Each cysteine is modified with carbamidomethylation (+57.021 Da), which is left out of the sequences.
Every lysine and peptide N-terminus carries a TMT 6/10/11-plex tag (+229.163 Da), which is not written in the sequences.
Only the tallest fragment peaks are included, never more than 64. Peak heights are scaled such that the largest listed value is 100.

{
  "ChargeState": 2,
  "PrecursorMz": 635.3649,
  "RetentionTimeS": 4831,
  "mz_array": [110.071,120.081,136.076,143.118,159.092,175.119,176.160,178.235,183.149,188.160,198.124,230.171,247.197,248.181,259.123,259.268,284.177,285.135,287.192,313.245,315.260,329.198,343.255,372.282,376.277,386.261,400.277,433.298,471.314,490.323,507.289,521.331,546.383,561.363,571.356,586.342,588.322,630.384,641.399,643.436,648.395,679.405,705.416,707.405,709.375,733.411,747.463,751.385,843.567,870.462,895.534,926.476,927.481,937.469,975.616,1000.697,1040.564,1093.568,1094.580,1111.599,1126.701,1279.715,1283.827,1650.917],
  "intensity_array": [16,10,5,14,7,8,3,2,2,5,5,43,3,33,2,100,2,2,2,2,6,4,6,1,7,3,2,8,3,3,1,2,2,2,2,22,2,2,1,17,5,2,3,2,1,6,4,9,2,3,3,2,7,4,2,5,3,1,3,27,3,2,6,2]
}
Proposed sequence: LAFSMDK (70%); LFASVFAER via the M+1 peak (10%)
The evidence is split between these peptides.
What each peak is under the best match:
y1 376.28
y4 709.38
y6 927.48
b1 343.26
b3 561.36
b4 648.40
b4-H2O 630.38
a1 315.26
Imm-F 120.08
tag ion 230.17

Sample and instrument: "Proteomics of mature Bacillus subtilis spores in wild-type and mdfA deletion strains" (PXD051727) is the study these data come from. Sample species: Bacillus subtilis PY79. Experimental condition: strain: PY79; material: mature spores; extract: high pH reversed-phase peptide fraction; fraction: 7. The sample was digested using trypsin. Instrument: Orbitrap Fusion.